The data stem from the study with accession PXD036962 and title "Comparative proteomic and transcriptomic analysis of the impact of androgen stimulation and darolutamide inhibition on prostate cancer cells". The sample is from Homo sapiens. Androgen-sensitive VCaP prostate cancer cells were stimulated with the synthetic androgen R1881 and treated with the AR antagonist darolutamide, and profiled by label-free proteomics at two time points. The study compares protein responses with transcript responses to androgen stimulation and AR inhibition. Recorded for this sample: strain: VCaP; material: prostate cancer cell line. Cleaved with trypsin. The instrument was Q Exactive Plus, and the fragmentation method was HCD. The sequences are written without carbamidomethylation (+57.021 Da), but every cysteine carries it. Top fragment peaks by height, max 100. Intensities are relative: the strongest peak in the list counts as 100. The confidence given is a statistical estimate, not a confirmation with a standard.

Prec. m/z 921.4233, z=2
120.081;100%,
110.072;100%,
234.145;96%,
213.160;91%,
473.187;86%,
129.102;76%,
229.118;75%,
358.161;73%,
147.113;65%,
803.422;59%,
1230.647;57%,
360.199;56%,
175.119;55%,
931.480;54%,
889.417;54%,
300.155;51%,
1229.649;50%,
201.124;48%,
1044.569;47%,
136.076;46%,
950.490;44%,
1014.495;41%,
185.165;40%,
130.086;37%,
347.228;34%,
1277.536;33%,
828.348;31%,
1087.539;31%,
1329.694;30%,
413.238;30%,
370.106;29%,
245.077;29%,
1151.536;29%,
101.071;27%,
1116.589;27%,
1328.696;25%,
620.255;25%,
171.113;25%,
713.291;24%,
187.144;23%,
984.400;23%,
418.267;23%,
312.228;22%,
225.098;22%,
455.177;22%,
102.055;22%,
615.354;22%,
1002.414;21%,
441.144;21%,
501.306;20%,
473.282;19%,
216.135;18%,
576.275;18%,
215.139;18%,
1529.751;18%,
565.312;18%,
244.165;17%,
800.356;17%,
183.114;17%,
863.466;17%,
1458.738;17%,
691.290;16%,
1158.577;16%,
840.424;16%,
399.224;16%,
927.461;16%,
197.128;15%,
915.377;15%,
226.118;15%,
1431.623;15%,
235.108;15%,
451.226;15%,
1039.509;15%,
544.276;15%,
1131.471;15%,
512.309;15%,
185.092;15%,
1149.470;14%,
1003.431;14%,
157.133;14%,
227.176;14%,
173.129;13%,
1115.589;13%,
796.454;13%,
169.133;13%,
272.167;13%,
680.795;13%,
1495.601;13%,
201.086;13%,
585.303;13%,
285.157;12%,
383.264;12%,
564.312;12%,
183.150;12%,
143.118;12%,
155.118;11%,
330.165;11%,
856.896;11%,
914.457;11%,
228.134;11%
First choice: (+27.99)-SIEDFAHSSFQM(+15.99)ALSK
Match confidence: likely, 65%
Other possibilities: something else, unlikely, 35%
Peak labels:
Q immonium: 101.07
E immonium: 102.06
H immonium: 110.07
F immonium: 120.08
y1-H2O: 129.10
y1-NH3: 130.09
y1: 147.11
a2: 201.12
y2-H2O: 216.14
b2: 229.12
y2: 234.15
a3: 330.17
y3: 347.23
b3: 358.16
y4: 418.27
b4-H2O: 455.18
b4: 473.19
y10-CH4SO++: 544.28
y10++: 576.28
b5: 620.26
b6: 691.29
a7: 800.36
b7: 828.35
y7: 840.42
y8-CH4SO: 863.47
precursor-CH4SO++: 889.42
b8: 915.38
y8: 927.46
y9-CH4SO: 950.49
b9-H2O: 984.40
b9: 1002.41
y9: 1014.50
b10-H2O: 1131.47
b10: 1149.47
y10: 1151.54
b11: 1277.54
b13-CH4SO: 1431.62
b13: 1495.60